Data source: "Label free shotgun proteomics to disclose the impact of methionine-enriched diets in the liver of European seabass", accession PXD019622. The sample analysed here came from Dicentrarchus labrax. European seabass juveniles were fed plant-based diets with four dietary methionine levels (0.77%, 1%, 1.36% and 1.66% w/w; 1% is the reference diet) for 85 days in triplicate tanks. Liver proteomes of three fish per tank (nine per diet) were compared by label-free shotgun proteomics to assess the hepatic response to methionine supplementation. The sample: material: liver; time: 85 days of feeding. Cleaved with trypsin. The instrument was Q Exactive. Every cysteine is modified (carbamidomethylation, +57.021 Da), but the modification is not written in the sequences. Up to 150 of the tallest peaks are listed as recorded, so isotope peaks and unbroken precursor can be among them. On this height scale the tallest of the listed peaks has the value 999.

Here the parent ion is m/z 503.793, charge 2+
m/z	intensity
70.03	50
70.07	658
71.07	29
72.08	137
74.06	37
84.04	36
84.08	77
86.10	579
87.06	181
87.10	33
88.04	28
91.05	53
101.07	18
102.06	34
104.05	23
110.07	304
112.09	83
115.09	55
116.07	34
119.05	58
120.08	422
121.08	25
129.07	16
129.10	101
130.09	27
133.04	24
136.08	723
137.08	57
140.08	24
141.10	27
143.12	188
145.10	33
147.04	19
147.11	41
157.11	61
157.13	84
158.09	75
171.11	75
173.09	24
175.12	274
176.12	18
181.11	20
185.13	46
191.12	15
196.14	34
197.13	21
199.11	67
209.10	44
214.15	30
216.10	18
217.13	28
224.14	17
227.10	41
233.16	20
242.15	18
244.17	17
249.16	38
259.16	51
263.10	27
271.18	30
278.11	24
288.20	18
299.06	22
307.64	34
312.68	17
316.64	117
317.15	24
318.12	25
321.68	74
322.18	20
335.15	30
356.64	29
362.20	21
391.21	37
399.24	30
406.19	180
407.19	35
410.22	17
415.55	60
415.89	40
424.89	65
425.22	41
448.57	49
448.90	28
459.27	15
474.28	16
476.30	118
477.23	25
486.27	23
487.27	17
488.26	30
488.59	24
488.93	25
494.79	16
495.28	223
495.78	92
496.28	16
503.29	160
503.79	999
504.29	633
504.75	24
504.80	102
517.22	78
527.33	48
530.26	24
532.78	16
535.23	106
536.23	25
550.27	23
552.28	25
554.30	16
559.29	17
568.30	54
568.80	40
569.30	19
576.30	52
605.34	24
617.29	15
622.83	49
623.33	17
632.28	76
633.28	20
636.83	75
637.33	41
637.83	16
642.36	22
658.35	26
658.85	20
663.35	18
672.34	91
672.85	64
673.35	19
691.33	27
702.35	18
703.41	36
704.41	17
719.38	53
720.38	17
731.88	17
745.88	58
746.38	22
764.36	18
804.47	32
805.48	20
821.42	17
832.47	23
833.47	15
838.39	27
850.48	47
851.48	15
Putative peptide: RFSITNLR, 98%
Mods: none | Monoisotopic mass: 1005.5720 Da | Explained intensity: 40% | Precursor neutral mass: 1005.571 Da | Residues the ladder does not order: I4-T5
Ion assignments:
* 175.12 = y1 +R
* 288.20 = y2 +L
* 703.41 = y6
* 850.48 = y7 +F
* 391.21 = b3 +RFS
* 605.34 = b5 +IT
* 719.38 = b6 +N
* 832.47 = b7 +L
* 157.11 = y1-H2O
* 158.09 = y1-NH3
* 271.18 = y2-NH3
* 487.27 = b4-NH3
* 702.35 = b6-NH3
* 804.47 = a7
* 494.79 = precursor-H2O++
* 495.28 = precursor-NH3++
* 503.79 = precursor++
* 74.06 = imm T
* 86.10 = imm L/I
* 87.06 = imm N
* 112.09 = imm R-NH3
* 120.08 = imm F
* 87.10 = imm L/I isotope
* 121.08 = imm F isotope
* 176.12 = y1 isotope
* 495.78 = precursor-NH3++ isotope
* 496.28 = precursor-NH3++ 2nd isotope
* 504.29 = precursor++ isotope
* 504.80 = precursor++ 2nd isotope
* 704.41 = y6 isotope
* 720.38 = b6 isotope
* 805.48 = a7 isotope
* 833.47 = b7 isotope
* 851.48 = y7 isotope
Probable co-eluting peptide: AVFDVDNTK (2+), giving y1 147.11, b2 171.11, y3 362.20, y4 477.23, y5 576.30, y6 691.33, y7 838.39